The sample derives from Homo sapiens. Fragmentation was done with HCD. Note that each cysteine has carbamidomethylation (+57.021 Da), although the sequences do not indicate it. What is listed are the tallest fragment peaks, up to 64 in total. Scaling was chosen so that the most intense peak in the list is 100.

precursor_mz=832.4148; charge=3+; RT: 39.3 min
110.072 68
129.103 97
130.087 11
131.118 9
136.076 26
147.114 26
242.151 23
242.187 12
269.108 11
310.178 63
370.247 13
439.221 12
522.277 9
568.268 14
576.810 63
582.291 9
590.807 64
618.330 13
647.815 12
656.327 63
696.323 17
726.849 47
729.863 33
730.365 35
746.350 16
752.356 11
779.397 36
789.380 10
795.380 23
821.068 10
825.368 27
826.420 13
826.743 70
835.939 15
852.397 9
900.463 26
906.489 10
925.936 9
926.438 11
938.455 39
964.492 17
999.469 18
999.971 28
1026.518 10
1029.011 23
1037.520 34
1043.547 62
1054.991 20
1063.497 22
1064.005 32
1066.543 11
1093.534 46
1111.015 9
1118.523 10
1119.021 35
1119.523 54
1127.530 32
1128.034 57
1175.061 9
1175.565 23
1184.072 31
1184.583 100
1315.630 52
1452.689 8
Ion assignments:
- y9, 1184.583
- y1-H2O, 129.103
- prec-NH3³⁺, 826.743
- H immonium, 110.072
- b9²⁺, 590.807
- b10²⁺, 656.327
- y2, 310.178
- b8, 1043.547
- y17²⁺ 13C, 1128.034
- y17-NH3²⁺ 13C, 1119.523
- y10, 1315.630
- y11²⁺, 726.849
- b17²⁺, 1093.534
- y7, 938.455
- b12²⁺, 779.397
- b11²⁺ 13C, 730.365
- y17-NH3²⁺, 1119.021
- y8, 1037.520
- b11²⁺, 729.863
- y16²⁺ 13C, 1064.005
- y17²⁺, 1127.530
- y18²⁺, 1184.072
- y15²⁺ 13C, 999.971
- y6, 825.368
- b14²⁺, 900.463
- Y immonium, 136.076
- y1, 147.114
- internal-LQ, 242.151
- b16²⁺, 1029.011
- y12²⁺, 795.380
- y18-NH3²⁺, 1175.565
- y16²⁺, 1063.497
- y16-NH3²⁺, 1054.991
- y15²⁺, 999.469
- y5, 696.323
- b15²⁺, 964.492
- b13²⁺, 835.939
- y4, 568.268
- b3, 370.247
- b2, 242.187
- b10-NH3²⁺, 647.815
- y3, 439.221
- y14²⁺ 13C, 926.438
- y1-NH3, 130.087
- internal-HM, 269.108
- b7, 906.489
- b8-NH3, 1026.518
- y17-H2O²⁺, 1118.523
- b9-NH3²⁺, 582.291
- y13²⁺, 852.397
- y14²⁺, 925.936
- b8²⁺, 522.277
- b18²⁺, 1175.061
- y11, 1452.689
Possible peptides:
- KLQQFFNHHMFVLEQEEYK (almost certain)
Molecular formula: C116H167N29O31S
Calculated monoisotopic mass: 2494.2104 Da
Precursor error: +4.9 ppm
Explained intensity: 91%
Cleavages seen: 18 of 18